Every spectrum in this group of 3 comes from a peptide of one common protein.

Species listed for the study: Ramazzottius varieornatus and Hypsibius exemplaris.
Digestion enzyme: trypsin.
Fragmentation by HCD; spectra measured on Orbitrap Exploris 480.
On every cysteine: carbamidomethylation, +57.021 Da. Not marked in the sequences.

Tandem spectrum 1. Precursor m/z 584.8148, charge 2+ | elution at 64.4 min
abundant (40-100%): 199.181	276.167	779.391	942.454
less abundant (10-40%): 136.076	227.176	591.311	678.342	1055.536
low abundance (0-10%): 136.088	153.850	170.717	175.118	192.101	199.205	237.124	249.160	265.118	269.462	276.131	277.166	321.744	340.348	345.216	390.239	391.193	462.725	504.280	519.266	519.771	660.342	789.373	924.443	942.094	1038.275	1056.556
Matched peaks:
- imm. Y, 136.076
- y1, 175.118
- a2, 199.181
- b2, 227.176
- int. YT-CO, 237.124
- int. YT, 265.118
- y2, 276.167
- b3, 390.239
- y3, 391.193
- y8-H2O^2+, 462.725
- y4, 504.280
- y9-H2O^2+, 519.266
- y5, 591.311
- y6, 678.342
- y7, 779.391
- y8-H2O, 924.443
- y8, 942.454
- y9, 1055.536
Ranked matches:
1. LLYTSSLDTR - firm, 99%

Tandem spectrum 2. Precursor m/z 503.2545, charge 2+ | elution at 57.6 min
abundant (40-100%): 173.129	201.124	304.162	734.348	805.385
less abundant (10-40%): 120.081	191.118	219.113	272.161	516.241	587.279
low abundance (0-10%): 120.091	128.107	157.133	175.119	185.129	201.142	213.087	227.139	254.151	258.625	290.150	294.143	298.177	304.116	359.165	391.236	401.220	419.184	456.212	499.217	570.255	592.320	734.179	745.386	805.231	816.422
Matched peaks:
- imm. F, 120.081
- int. LA-CO, 157.133
- a2, 173.129
- y1, 175.119
- int. LA, 185.129
- int. AF-CO, 191.118
- b2, 201.124
- int. PD, 213.087
- int. AF, 219.113
- b3-H2O, 254.151
- y4^2+, 258.625
- b3, 272.161
- int. AFA, 290.150
- y5^2+, 294.143
- y2, 304.162
- y6-NH3^2+, 359.165
- b4-H2O, 401.220
- y4-NH3, 499.217
- y4, 516.241
- y5-NH3, 570.255
- y5, 587.279
- y6, 734.348
- y7, 805.385
Ranked matches:
1. SLAFAPDER - firm, 99%

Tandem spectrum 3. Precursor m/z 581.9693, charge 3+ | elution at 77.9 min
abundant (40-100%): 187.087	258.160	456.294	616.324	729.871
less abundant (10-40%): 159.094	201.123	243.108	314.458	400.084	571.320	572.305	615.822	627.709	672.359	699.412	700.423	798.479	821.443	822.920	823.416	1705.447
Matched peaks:
- imm. W, 159.094
- int. IS, 201.123
- a2, 258.160
- y4, 456.294
- y5, 571.320
- y10^2+, 572.305
- y11^2+, 615.822
- y11^2+ isotope, 616.324
- y12^2+, 672.359
- y6, 699.412
- y13^2+, 729.871
- y7, 798.479
- y14^2+, 822.920
- y14^2+ isotope, 823.416
Ranked matches:
1. VWDISSEEVKDPIAR - firm, 99%

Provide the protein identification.
WD repeat and SOCS box-containing protein 1 (BV898_12546, A0A1W0WDH8, Hypsibius exemplaris).

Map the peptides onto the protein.
LLYTSSLDTR (296-305), VWDISSEEVKDPIAR (361-375), SLAFAPDER (384-392).

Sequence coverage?
The peptides include 34 of the 410 residues of the protein (8%).